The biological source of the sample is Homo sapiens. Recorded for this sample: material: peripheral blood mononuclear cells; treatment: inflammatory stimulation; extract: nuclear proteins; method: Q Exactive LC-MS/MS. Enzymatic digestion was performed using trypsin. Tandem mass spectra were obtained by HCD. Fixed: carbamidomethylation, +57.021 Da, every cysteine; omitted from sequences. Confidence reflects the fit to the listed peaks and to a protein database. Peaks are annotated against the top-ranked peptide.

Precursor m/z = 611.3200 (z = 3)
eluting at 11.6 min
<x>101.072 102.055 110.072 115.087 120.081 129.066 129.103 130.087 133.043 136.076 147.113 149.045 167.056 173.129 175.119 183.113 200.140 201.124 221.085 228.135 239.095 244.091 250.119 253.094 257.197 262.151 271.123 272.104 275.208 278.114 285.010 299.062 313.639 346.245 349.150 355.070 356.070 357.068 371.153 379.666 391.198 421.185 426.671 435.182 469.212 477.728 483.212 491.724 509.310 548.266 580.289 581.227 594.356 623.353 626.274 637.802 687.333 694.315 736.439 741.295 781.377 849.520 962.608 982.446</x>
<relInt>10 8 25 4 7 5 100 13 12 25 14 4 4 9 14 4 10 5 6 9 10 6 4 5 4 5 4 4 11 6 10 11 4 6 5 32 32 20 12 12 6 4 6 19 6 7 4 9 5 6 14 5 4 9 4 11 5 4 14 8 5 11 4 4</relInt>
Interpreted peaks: y1 = 147.113, y2 = 275.208, y3 = 346.245, y4 = 509.310, y5 = 623.353, y6 = 736.439, y7 = 849.520, y8 = 962.608, b5 = 626.274, b5²⁺ = 313.639, b6 = 741.295, b6²⁺ = 371.153, b7²⁺ = 435.182, b8 = 982.446, b8²⁺ = 491.724, b9²⁺ = 548.266, y1-H2O = 129.103, y1-NH3 = 130.087, y2-H2O = 257.197, b2-H2O = 271.123, b2-NH3 = 272.104, b7-NH3²⁺ = 426.671, b8-NH3²⁺ = 483.212, a1 = 133.043, int(NYA) = 349.150, int(LNY) = 391.198, Q immonium = 101.072, E immonium = 102.055, H immonium = 110.072, Y immonium = 136.076
Rank 1: CKAEHDQLLLNYAKK isolated at M+1 - 90%
Modified residues: only the fixed ones; Molecular formula: C80H131N23O24S; Calculated mass: 1829.9458 Da; Matched intensity: 55%; Species: Homo sapiens